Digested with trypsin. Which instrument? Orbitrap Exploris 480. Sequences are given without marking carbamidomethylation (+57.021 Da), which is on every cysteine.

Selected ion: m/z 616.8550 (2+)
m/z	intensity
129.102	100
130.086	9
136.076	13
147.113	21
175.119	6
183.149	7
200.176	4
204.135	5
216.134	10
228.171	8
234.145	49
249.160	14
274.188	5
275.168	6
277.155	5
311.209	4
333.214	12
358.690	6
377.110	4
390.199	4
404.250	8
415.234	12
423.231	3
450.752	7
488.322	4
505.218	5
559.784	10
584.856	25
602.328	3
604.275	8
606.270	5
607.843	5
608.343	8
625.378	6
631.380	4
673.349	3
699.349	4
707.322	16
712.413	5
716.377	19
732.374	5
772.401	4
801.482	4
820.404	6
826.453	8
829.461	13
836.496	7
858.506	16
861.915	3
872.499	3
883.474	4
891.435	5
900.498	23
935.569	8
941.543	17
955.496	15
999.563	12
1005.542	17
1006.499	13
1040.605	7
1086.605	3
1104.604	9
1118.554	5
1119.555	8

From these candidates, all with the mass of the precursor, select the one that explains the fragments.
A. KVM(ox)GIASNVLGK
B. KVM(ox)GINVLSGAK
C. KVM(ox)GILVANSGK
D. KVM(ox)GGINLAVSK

D
Looking at matched b and y ions, we get 8 for A, 8 for B, 8 for C and 19 for D.

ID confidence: 99%
Explained peaks: 129.102 -> y1-H2O+; 130.086 -> y1-NH3+; 147.113 -> y1+; 200.176 -> a2+; 216.134 -> y2-H2O+; 228.171 -> b2+; 234.145 -> y2+; 311.209 -> b3-CH4SO+; 333.214 -> y3+; 358.690 -> b7++; 404.250 -> y4+; 415.234 -> b8++; 450.752 -> b9++; 584.856 -> precursor-CH4SO++; 602.328 -> b6+; 608.343 -> precursor-NH3++; 631.380 -> y6+; 699.349 -> b7-NH3+; 716.377 -> b7+; 801.482 -> y8+; 829.461 -> b8+; 836.496 -> b9-CH4SO+; 858.506 -> y9+; 872.499 -> a9+; 883.474 -> b9-NH3+; 900.498 -> b9+; 935.569 -> b10-CH4SO+; 941.543 -> y10-CH4SO+; 999.563 -> b10+; 1005.542 -> y10+; 1040.605 -> y11-CH4SO+; 1086.605 -> b11+; 1104.604 -> y11+
Likely interfering peptide: KCSEVKIDAITTDDAGK (3+, m/z 617.64): 204.135 -> y2+; 390.199 -> y4+; 604.275 -> b5+; 606.270 -> y6+; 707.322 -> y7+; 732.374 -> b6+; 820.404 -> y8+; 1119.555 -> y11+